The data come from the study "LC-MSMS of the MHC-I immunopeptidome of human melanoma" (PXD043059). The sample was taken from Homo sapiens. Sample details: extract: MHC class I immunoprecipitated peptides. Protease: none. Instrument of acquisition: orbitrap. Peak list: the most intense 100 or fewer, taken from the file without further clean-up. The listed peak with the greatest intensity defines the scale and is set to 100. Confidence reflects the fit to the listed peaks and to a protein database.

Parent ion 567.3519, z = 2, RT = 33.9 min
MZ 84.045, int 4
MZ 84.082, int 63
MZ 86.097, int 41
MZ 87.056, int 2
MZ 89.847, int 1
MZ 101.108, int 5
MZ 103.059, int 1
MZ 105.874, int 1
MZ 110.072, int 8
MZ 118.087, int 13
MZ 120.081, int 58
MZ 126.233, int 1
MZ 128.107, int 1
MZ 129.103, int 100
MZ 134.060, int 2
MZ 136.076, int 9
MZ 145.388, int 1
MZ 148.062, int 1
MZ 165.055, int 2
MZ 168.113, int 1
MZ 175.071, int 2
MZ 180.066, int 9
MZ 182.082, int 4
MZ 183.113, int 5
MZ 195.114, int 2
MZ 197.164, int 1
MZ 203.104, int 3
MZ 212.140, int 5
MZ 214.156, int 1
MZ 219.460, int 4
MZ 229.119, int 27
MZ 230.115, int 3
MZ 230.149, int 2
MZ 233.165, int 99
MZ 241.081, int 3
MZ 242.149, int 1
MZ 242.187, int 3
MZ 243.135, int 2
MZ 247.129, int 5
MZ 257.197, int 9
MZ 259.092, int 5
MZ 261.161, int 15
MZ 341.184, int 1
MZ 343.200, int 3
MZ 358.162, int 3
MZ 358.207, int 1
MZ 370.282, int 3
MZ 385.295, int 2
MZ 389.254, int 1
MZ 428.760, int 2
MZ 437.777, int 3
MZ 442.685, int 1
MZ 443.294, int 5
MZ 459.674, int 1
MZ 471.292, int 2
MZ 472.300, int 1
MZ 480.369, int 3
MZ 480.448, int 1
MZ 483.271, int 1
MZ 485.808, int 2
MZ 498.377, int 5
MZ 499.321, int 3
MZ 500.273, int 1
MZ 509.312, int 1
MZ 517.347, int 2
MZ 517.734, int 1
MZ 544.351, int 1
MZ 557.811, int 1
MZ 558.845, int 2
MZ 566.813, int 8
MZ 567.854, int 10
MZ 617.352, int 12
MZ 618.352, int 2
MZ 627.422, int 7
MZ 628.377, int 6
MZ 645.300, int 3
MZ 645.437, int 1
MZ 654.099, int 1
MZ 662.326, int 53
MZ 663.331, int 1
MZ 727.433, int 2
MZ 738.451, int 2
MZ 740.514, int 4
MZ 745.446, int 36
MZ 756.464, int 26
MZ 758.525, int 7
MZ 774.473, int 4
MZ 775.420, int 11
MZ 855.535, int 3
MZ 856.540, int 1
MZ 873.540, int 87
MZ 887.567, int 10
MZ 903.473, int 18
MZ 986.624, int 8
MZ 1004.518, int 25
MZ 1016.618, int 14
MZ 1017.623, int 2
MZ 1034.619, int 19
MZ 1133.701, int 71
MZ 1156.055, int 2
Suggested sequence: FIKKKIEEV (0.99)
Mods: none; Elemental formula: C54H92N12O14; Calculated monoisotopic mass: 1132.6856 Da; Precursor error: +3.2 ppm; Explained intensity: 55%; Bond coverage: 8 of 8; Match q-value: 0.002; Species: Homo sapiens; Stretches of unproven order: none
Annotation:
y(1) +V 118.087
y(2) +E 247.129
y(5) +KIE 617.352
y(6) +K 745.446
y(7) +K 873.540
y(8) +I 986.624
b(2) +FI 261.161
b(3) +K 389.254
b(4) +K 517.347
b(5) +K 645.437
b(6) +I 758.525
b(7) +E 887.567
b(8) +E 1016.618
y(2)-H2O 229.119
y(3)-H2O 358.162
y(6)-H2O 727.433
y(7)-H2O 855.535
y(7)-NH3^2 428.760
b(5)-H2O 627.422
b(6)-H2O 740.514
a(2) 233.165
prec-NH3^2 558.845
internal-EE-H2O 241.081
internal-IK 242.187
internal-IE 243.135
internal-KK 257.197
internal-EE 259.092
internal-IKK 370.282
internal-KKK 385.295
internal-IKKK 498.377
internal-KKIE 499.321
internal-KIEE 500.273
immonium E-H2O 84.045
immonium K-NH3 84.082
immonium L/I 86.097
immonium K 101.108
immonium F 120.081
y(5) isotope 618.352
y(7)-H2O isotope 856.540
b(8) isotope 1017.623